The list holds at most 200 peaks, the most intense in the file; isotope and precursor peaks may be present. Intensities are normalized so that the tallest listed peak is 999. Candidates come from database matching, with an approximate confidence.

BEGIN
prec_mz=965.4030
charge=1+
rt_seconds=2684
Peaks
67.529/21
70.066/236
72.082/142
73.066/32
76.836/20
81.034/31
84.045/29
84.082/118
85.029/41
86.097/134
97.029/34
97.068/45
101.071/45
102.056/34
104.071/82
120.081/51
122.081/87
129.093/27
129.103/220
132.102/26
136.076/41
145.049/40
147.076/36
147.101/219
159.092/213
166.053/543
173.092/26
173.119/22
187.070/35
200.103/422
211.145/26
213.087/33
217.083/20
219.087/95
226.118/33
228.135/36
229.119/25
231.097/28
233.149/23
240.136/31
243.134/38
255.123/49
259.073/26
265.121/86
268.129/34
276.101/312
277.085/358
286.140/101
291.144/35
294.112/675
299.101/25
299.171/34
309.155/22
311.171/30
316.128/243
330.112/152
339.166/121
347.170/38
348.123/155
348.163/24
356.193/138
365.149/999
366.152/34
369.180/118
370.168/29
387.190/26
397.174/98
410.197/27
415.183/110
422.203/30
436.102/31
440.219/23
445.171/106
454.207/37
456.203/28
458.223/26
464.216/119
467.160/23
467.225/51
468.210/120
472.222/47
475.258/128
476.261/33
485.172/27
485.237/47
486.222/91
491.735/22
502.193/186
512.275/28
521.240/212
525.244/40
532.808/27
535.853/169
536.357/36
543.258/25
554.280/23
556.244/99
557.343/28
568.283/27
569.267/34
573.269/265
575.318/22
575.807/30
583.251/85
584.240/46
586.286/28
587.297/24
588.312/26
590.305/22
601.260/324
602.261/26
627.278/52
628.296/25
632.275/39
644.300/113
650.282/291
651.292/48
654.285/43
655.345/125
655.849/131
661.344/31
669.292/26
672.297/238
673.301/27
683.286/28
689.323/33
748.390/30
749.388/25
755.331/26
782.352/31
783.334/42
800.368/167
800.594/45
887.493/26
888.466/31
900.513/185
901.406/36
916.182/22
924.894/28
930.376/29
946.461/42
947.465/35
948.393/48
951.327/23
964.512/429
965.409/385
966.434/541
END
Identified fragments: 72.082: Imm-V, 84.045: Imm-E-H2O, 101.071: Imm-Q, 102.056: Imm-E, 159.092: Imm-W, 166.053: y1, 187.070: int(EG), 200.103: int(AQ), 228.135: int(GVA), 268.129: int(EGV-H2O), 276.101: y2-H2O, 286.140: int(EGV), 294.112: y2, 299.171: int(VAQ), 316.128: b2, 356.193: int(GVAQ), 365.149: y3, 366.152: y3 M+1, 415.183: int(EEGV), 445.171: b3, 464.216: y4, 502.193: b4, 521.240: y5, 573.269: a5, 583.251: b5-H2O, 586.286: y6-CH4SO, 601.260: b5, 602.261: b5 M+1, 632.275: y6-H2O, 644.300: a6, 650.282: y6, 654.285: b6-H2O, 672.297: b6, 673.301: b6 M+1, 782.352: b7-H2O, 783.334: b7-NH3, 901.406: prec-CH4SO, 965.409: prec
Potential peptides:
- WEEGVAQM[+15.9949], almost certain, 99%
Calculated mass: 964.3960 Da | Precursor mass error: -0.3 ppm | Order taken from the database: W1-E2

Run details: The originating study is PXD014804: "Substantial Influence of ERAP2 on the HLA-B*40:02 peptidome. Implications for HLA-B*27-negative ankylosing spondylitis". Species of origin: Homo sapiens. Experimental condition: strain: HMy2.C1R transfected with HLA-B*40:02; material: B lymphoblastoid cells; extract: HLA class I-bound peptides (W6/32 immunoaffinity, acid elution). Data were acquired on peptides that had not been treated with a protease. Peptides were fragmented with HCD and the spectra were recorded on Q Exactive.